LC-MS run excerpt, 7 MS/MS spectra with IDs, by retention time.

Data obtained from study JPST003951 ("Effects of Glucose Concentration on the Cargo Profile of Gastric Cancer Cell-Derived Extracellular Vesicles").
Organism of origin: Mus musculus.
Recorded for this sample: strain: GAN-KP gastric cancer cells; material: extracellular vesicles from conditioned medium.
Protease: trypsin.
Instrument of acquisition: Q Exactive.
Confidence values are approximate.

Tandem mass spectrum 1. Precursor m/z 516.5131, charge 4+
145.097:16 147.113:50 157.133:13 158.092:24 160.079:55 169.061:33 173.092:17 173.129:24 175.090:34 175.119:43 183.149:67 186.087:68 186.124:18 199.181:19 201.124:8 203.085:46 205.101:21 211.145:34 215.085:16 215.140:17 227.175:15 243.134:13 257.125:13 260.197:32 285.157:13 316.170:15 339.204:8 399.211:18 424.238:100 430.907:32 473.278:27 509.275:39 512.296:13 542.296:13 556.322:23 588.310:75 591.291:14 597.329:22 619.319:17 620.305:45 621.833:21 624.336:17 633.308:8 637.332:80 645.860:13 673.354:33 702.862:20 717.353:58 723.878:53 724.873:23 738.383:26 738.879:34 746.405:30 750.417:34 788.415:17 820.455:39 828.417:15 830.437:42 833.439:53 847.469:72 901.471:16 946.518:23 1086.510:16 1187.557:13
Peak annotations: 158.092 -> y1-NH3; 175.119 -> y1; 205.101 -> a2; 215.085 -> b2-H2O; 399.211 -> y3; 512.296 -> y4; 542.296 -> y9 2+; 702.862 -> y12 2+; 738.383 -> y13 2+; 738.879 -> y13 2+ 13C; 746.405 -> y6; 833.439 -> y7; 946.518 -> y8
Proposed peptide: MTAANVAYGTHLSPHLSHR
Confidence in the match: very strong, 99%

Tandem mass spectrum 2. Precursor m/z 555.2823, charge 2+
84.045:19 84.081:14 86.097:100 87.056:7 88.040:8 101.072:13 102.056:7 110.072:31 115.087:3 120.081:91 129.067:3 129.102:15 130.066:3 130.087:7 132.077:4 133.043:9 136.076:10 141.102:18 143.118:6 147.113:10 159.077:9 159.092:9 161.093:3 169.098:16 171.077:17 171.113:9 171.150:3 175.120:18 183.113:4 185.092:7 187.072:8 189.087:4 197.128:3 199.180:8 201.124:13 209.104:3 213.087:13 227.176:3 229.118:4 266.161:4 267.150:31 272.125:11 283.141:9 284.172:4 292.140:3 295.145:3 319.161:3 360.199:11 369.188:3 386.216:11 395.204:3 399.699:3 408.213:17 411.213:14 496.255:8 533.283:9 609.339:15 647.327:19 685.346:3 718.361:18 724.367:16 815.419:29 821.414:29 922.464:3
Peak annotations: 87.056 -> immonium N; 120.081 -> immonium F; 175.120 -> y1; 267.150 -> y4 2+; 283.141 -> int. PAN; 295.145 -> b2; 369.188 -> y3-NH3; 386.216 -> y3; 399.699 -> y7-NH3 2+; 408.213 -> y7 2+; 533.283 -> y4; 647.327 -> y5; 718.361 -> y6; 815.419 -> y7
Proposed peptide: FFPANFPNR
Confidence in the match: very strong, 99%

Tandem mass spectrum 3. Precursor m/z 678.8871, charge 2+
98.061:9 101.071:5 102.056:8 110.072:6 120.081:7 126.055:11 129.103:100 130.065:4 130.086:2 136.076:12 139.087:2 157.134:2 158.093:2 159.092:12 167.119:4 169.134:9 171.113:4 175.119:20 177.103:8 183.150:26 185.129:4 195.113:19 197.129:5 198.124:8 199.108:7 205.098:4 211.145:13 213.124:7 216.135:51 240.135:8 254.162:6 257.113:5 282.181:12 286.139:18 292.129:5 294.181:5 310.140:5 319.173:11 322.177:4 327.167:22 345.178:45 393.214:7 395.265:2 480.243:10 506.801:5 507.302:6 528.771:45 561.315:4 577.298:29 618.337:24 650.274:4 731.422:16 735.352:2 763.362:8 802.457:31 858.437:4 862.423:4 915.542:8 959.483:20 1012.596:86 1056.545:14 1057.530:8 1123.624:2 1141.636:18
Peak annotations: 102.056 -> immonium E; 157.134 -> int. IA-CO; 158.093 -> y1-NH3; 159.092 -> immonium W; 171.113 -> int. LG; 175.119 -> y1; 183.150 -> int. PI-CO; 185.129 -> int. IA; 198.124 -> b2-H2O; 199.108 -> b2-NH3; 211.145 -> int. PI; 216.135 -> b2; 282.181 -> int. PIA; 327.167 -> b3-H2O; 345.178 -> b3; 395.265 -> int. PIAL; 506.801 -> y9 2+; 507.302 -> y9 2+ 13C; 561.315 -> y4; 618.337 -> y5; 731.422 -> y6; 802.457 -> y7; 915.542 -> y8; 1012.596 -> y9; 1123.624 -> y10-H2O; 1141.636 -> y10
Proposed peptide: SKEPIALGTWVR
Confidence in the match: very strong, 99%
Probably mixed in: GFPPPVLSEDGSR (2+, m/z 679.34): 205.098 -> b2; 319.173 -> y3; 650.274 -> y6; 763.362 -> y7; 862.423 -> y8; 959.483 -> y9

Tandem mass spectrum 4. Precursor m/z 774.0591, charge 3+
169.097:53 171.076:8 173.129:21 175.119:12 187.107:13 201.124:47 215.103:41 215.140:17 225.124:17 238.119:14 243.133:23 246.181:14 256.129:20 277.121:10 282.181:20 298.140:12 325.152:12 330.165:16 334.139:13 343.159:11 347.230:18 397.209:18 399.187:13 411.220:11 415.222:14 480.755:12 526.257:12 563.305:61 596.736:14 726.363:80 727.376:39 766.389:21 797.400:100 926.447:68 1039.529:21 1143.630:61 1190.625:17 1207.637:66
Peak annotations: 169.097 -> int. PA; 173.129 -> int. IS-CO; 187.107 -> a2; 201.124 -> int. IS; 215.103 -> b2; 215.140 -> int. LE-CO; 225.124 -> int. LE-H2O; 238.119 -> int. PGT-H2O; 243.133 -> int. LE; 246.181 -> y2; 256.129 -> int. PGT; 282.181 -> int. PAL; 330.165 -> int. SLE; 343.159 -> int. PGTS; 347.230 -> y3; 397.209 -> b4-H2O; 415.222 -> b4; 563.305 -> y5; 726.363 -> y6; 766.389 -> y15-H2O 2+; 797.400 -> y7; 926.447 -> y8; 1039.529 -> y9; 1207.637 -> y11
Proposed peptide: VDISLENPGTSPALEAYSETVK
Confidence in the match: strong, 90%

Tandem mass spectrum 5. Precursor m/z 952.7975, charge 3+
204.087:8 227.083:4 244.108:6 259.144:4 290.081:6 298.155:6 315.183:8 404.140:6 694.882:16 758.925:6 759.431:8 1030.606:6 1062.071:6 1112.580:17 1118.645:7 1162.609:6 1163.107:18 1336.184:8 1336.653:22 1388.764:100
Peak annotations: 244.108 -> b2; 290.081 -> int. C(+57.02)E; 315.183 -> int. WK; 404.140 -> b3; 694.882 -> y12 2+; 758.925 -> y13 2+; 759.431 -> y13 2+ 13C; 1030.606 -> y8; 1162.609 -> y20 2+; 1388.764 -> y12
Proposed peptide: WGC(+57.02)ETTGQAYWKPSSSWDLISLKR
Confidence in the match: strong, 90%

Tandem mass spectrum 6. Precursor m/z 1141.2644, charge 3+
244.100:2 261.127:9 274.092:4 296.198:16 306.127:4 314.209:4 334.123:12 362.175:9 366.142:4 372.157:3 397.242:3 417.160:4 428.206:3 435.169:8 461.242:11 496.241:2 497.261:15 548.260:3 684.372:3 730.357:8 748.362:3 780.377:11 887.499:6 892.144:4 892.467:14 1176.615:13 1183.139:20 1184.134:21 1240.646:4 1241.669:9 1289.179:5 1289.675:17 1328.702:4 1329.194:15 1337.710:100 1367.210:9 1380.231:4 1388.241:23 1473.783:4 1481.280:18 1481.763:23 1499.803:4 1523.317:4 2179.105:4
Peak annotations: 261.127 -> int. IM(+15.99); 296.198 -> b3-H2O; 306.127 -> int. M(+15.99)W-CO; 314.209 -> b3; 334.123 -> int. M(+15.99)W; 362.175 -> int. TIM(+15.99); 417.160 -> int. M(+15.99)WT-H2O; 435.169 -> int. M(+15.99)WT; 461.242 -> b4; 496.241 -> int. PPDSV; 497.261 -> y4; 684.372 -> b6-CH4SO; 730.357 -> b6-H2O; 748.362 -> b6; 780.377 -> y7; 1176.615 -> y11; 1183.139 -> y22 2+; 1240.646 -> y23 2+; 1289.179 -> y24 2+; 1289.675 -> y12; 1328.702 -> y25-H2O 2+; 1329.194 -> y25-NH3 2+; 1337.710 -> y25 2+; 1388.241 -> y26 2+; 1481.280 -> y27 2+; 1499.803 -> y14-H2O
Proposed peptide: VTIM(+15.99)WTPPDSVVSGYRVEVLPVSLPGEHGQR
Confidence in the match: strong, 90%

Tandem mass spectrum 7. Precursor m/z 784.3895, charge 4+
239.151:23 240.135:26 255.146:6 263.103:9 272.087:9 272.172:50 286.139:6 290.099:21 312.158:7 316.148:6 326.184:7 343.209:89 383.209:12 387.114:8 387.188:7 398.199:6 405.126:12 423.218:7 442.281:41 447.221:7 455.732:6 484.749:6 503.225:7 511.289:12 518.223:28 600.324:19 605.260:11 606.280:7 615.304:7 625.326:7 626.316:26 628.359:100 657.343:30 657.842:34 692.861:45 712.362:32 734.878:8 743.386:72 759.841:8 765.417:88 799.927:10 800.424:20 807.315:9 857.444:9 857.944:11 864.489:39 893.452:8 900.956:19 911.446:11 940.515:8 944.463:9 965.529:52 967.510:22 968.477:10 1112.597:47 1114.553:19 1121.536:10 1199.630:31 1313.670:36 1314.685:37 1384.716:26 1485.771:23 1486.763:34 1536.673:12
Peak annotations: 239.151 -> b2-H2O; 240.135 -> b2-NH3; 255.146 -> y2-NH3; 263.103 -> int. FD; 272.087 -> int. DSS-H2O; 272.172 -> y2; 286.139 -> int. GLD; 290.099 -> int. DSS; 316.148 -> int. LDS; 326.184 -> y3-NH3; 343.209 -> y3; 383.209 -> y6 2+; 387.188 -> int. TGLD; 398.199 -> b4-NH3; 405.126 -> int. DSSD; 442.281 -> y4; 455.732 -> b9-H2O 2+; 511.289 -> b5-NH3; 518.223 -> int. PTGFD; 600.324 -> y10 2+; 605.260 -> int. PTGFDS; 615.304 -> b12-H2O 2+; 625.326 -> b6-H2O; 626.316 -> b6-NH3; 628.359 -> y5; 657.343 -> y11 2+; 657.842 -> y11 2+ 13C; 692.861 -> y12 2+; 712.362 -> b7-H2O; 734.878 -> y13-NH3 2+; 743.386 -> y13 2+; 759.841 -> b15-H2O 2+; 765.417 -> y6; 799.927 -> y14 2+; 857.444 -> y15 2+; 857.944 -> y15 2+ 13C; 864.489 -> y7; 900.956 -> y16 2+; 911.446 -> b18 2+; 944.463 -> y17 2+; 965.529 -> y8; 968.477 -> b10-NH3; 1112.597 -> y9; 1114.553 -> b11-H2O; 1199.630 -> y10; 1313.670 -> y11; 1314.685 -> y11 13C; 1384.716 -> y12; 1485.771 -> y13; 1486.763 -> y13 13C; 1536.673 -> b15
Proposed peptide: QKTGLDSPTGFDSSDITANSFTVHWVAPR
Confidence in the match: very strong, 99%